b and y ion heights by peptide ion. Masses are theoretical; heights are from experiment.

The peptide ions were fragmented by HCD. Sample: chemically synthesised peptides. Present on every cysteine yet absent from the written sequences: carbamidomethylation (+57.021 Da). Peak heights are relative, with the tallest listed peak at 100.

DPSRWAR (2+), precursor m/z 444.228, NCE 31
• peak_mz=175.119 int=5 annotation=y1
• peak_mz=213.087 int=1 annotation=b2
• peak_mz=246.156 int=1 annotation=y2
• peak_mz=294.672 int=1 annotation=y4(2+)
• peak_mz=300.119 int=1 annotation=b3
• peak_mz=338.188 int=1 annotation=y5(2+)
• peak_mz=386.714 int=100 annotation=y6(2+)
• peak_mz=432.235 int=2 annotation=y3
• peak_mz=456.220 int=1 annotation=b4
• peak_mz=642.299 int=1 annotation=b5
• peak_mz=713.337 int=1 annotation=b6

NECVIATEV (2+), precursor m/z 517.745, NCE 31
• peak_mz=118.086 int=95 annotation=y1
• peak_mz=244.093 int=41 annotation=b2
• peak_mz=247.129 int=22 annotation=y2
• peak_mz=348.177 int=13 annotation=y3
• peak_mz=404.123 int=58 annotation=b3
• peak_mz=503.192 int=100 annotation=b4
• peak_mz=616.276 int=40 annotation=b5
• peak_mz=687.313 int=13 annotation=b6
• peak_mz=788.361 int=9 annotation=b7

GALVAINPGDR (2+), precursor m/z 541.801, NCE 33
• peak_mz=129.066 int=2 annotation=b2
• peak_mz=175.119 int=14 annotation=y1
• peak_mz=242.150 int=53 annotation=b3
• peak_mz=290.146 int=1 annotation=y2
• peak_mz=336.177 int=1 annotation=y6(2+)
• peak_mz=341.218 int=9 annotation=b4
• peak_mz=347.167 int=1 annotation=y3
• peak_mz=412.255 int=8 annotation=b5
• peak_mz=421.230 int=1 annotation=y8(2+)
• peak_mz=444.220 int=25 annotation=y4
• peak_mz=558.263 int=32 annotation=y5
• peak_mz=671.347 int=44 annotation=y6
• peak_mz=742.384 int=100 annotation=y7
• peak_mz=841.453 int=34 annotation=y8
• peak_mz=954.537 int=2 annotation=y9

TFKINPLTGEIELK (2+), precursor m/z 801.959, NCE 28
• peak_mz=147.113 int=11 annotation=y1
• peak_mz=249.123 int=11 annotation=b2
• peak_mz=260.197 int=20 annotation=y2
• peak_mz=377.218 int=24 annotation=b3
• peak_mz=389.239 int=6 annotation=y3
• peak_mz=490.302 int=57 annotation=b4
• peak_mz=500.290 int=2 annotation=y9(2+)
• peak_mz=502.324 int=9 annotation=y4
• peak_mz=551.301 int=2 annotation=b10(2+)
• peak_mz=604.345 int=43 annotation=b5
• peak_mz=607.843 int=1 annotation=b11(2+)
• peak_mz=631.366 int=1 annotation=y5
• peak_mz=672.364 int=4 annotation=b12(2+)
• peak_mz=677.901 int=71 annotation=y12(2+)
• peak_mz=688.388 int=13 annotation=y6
• peak_mz=701.398 int=2 annotation=b6
• peak_mz=728.906 int=2 annotation=b13(2+)
• peak_mz=751.435 int=7 annotation=y13(2+)
• peak_mz=789.435 int=13 annotation=y7
• peak_mz=814.482 int=5 annotation=b7
• peak_mz=902.519 int=6 annotation=y8
• peak_mz=915.530 int=4 annotation=b8
• peak_mz=972.551 int=1 annotation=b9
• peak_mz=999.572 int=100 annotation=y9
• peak_mz=1101.594 int=5 annotation=b10
• peak_mz=1113.615 int=89 annotation=y10
• peak_mz=1214.678 int=4 annotation=b11
• peak_mz=1226.699 int=55 annotation=y11
• peak_mz=1343.721 int=11 annotation=b12
• peak_mz=1354.794 int=8 annotation=y12
• peak_mz=1456.805 int=5 annotation=b13

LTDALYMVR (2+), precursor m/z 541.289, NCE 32
• peak_mz=175.119 int=29 annotation=y1
• peak_mz=215.139 int=21 annotation=b2
• peak_mz=330.166 int=6 annotation=b3
• peak_mz=401.203 int=7 annotation=b4
• peak_mz=405.228 int=14 annotation=y3
• peak_mz=568.291 int=46 annotation=y4
• peak_mz=681.375 int=38 annotation=y5
• peak_mz=752.412 int=43 annotation=y6
• peak_mz=867.439 int=100 annotation=y7
• peak_mz=968.487 int=40 annotation=y8

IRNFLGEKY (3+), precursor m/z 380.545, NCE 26
• peak_mz=182.081 int=3 annotation=y1
• peak_mz=192.621 int=1 annotation=b3(2+)
• peak_mz=248.624 int=2 annotation=y4(2+)
• peak_mz=266.156 int=4 annotation=b4(2+)
• peak_mz=270.192 int=2 annotation=b2
• peak_mz=305.166 int=2 annotation=y5(2+)
• peak_mz=310.176 int=21 annotation=y2
• peak_mz=322.698 int=1 annotation=b5(2+)
• peak_mz=384.235 int=23 annotation=b3
• peak_mz=439.219 int=3 annotation=y3
• peak_mz=496.240 int=76 annotation=y4
• peak_mz=513.772 int=4 annotation=y8(2+)
• peak_mz=531.304 int=100 annotation=b4
• peak_mz=609.324 int=7 annotation=y5
• peak_mz=644.388 int=2 annotation=b5
• peak_mz=701.409 int=1 annotation=b6

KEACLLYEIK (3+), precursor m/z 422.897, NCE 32
• peak_mz=147.113 int=75 annotation=y1
• peak_mz=245.110 int=3 annotation=b4(2+)
• peak_mz=258.145 int=19 annotation=b2
• peak_mz=260.197 int=88 annotation=y2
• peak_mz=276.655 int=3 annotation=y4(2+)
• peak_mz=329.182 int=11 annotation=b3
• peak_mz=333.197 int=3 annotation=y5(2+)
• peak_mz=389.239 int=14 annotation=y3
• peak_mz=489.213 int=73 annotation=b4
• peak_mz=552.303 int=100 annotation=y4
• peak_mz=602.297 int=62 annotation=b5
• peak_mz=665.387 int=30 annotation=y5
• peak_mz=715.381 int=7 annotation=b6
• peak_mz=778.471 int=3 annotation=y6